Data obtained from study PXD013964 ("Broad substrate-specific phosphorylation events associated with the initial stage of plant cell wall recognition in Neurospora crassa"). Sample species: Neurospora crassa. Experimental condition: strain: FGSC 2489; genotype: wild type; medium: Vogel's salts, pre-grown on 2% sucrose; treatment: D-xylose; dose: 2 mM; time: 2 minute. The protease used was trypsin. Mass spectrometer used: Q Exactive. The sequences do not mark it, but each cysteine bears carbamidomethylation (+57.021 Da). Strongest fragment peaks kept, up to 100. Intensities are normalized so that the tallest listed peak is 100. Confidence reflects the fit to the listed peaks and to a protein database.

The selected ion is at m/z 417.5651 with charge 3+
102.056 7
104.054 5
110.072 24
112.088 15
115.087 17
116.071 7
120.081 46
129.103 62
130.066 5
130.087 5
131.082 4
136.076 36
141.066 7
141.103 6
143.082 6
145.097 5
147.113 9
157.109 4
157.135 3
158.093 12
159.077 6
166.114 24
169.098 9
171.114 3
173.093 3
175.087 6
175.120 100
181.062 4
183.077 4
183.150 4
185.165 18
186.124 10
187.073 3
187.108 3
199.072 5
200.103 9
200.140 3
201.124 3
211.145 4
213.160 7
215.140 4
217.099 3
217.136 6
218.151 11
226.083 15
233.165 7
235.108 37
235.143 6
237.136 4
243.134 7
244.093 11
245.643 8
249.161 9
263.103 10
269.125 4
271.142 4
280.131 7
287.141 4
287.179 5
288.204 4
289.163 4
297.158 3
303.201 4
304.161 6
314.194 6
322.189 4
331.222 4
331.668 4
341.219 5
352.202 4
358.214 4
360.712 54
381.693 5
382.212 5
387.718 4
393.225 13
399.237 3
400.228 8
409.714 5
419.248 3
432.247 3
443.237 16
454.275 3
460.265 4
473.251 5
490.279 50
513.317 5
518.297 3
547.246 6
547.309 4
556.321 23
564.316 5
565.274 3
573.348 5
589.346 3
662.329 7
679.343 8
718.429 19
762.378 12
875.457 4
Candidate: LYVLSKEEGGR
ID confidence: about even
Competing matches: nothing close
Fragment assignments:
  102.06 immonium E
  112.09 immonium R-NH3
  136.08 immonium Y
  157.11 y1-H2O
  158.09 y1-NH3
  175.12 y1
  249.16 a2
  289.16 y3
  358.21 b3-H2O
  381.69 y7 2+
  473.25 b8-NH3 2+
  547.25 y5
  762.38 y7
  875.46 y8